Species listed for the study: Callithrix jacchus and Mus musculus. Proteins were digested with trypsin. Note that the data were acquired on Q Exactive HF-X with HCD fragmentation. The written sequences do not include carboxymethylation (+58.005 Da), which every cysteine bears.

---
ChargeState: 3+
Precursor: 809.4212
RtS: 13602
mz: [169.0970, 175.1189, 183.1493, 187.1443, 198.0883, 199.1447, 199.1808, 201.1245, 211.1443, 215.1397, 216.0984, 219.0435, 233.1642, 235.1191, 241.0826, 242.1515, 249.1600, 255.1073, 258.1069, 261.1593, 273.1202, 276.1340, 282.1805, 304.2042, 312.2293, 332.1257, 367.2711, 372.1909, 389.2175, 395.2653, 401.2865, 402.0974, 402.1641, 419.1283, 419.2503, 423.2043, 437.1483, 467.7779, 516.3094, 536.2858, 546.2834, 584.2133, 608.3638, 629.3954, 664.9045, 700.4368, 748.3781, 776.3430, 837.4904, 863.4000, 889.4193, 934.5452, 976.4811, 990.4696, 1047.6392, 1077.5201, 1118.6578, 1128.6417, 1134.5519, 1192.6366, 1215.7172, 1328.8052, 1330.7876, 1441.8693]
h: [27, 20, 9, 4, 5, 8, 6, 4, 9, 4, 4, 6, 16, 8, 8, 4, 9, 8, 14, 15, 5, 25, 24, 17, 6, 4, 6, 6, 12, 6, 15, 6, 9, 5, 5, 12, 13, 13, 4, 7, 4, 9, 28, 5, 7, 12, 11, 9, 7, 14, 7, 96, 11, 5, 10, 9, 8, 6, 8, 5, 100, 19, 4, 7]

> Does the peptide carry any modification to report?
No, none to report.

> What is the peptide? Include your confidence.
GSQECFQFILPALPHAIDLLR (high, 99%)

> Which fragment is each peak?
169.0970  PA internal
175.1189  y1
183.1493  LP-CO internal
198.0883  SQ-H2O internal
211.1443  LP internal
216.0984  SQ internal
233.1642  FI-CO internal
235.1191  PH internal
255.1073  b3-H2O
258.1069  QE internal
261.1593  FI internal
273.1202  b3
276.1340  FQ internal
282.1805  LPA internal
389.2175  QFI internal
395.2653  ILPA internal
401.2865  y3
402.1641  b4
419.2503  y7++
423.2043  FQF internal
437.1483  CFQ internal
467.7779  y8++
516.3094  y4
536.2858  FQFI internal
584.2133  CFQF internal
608.3638  y11++
629.3954  y5
664.9045  y12++
700.4368  y6
837.4904  y7
934.5452  y8
1047.6392  y9
1118.6578  y10
1215.7172  y11
1328.8052  y12
1441.8693  y13